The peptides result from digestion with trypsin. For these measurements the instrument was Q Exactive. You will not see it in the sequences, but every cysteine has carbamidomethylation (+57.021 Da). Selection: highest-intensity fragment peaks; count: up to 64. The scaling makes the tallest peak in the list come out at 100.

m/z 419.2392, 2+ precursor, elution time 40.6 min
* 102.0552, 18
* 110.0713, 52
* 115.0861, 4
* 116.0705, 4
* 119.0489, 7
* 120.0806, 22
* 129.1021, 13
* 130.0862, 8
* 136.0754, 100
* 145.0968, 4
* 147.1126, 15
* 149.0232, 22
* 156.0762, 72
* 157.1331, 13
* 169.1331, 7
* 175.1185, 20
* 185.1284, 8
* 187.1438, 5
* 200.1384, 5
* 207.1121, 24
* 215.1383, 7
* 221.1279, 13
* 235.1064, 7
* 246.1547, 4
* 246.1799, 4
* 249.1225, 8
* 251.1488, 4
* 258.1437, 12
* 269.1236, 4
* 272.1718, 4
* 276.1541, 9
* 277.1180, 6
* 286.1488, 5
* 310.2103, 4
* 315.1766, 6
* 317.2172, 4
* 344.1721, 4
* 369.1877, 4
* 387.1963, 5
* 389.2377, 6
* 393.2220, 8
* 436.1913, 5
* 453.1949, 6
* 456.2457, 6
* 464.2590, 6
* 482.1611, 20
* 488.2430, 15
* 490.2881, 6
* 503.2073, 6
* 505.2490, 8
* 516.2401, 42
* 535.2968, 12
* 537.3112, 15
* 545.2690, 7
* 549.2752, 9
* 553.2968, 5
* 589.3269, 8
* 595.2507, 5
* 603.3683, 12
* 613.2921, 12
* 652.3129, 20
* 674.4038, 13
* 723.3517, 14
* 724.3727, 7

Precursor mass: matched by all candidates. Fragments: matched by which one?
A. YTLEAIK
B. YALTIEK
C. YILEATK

YALTIEK, candidate B.

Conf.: 99%
Marked peaks: 147.1126 is y1; 276.1541 is y2; 389.2377 is y3; 490.2881 is y4; 603.3683 is y5; 674.4038 is y6; 235.1064 is b2; 129.1021 is y1-H2O; 130.0862 is y1-NH3; 258.1437 is y2-H2O; 207.1121 is a2; 102.0552 is E immonium; 136.0754 is Y immonium
Further peaks fit a co-eluting peptide: ERTEPVEFIH (3+, m/z 419.55): 156.0762 is y1; 286.1488 is b2; 387.1963 is b3; 516.2401 is b4; 545.2690 is y4; 613.2921 is b5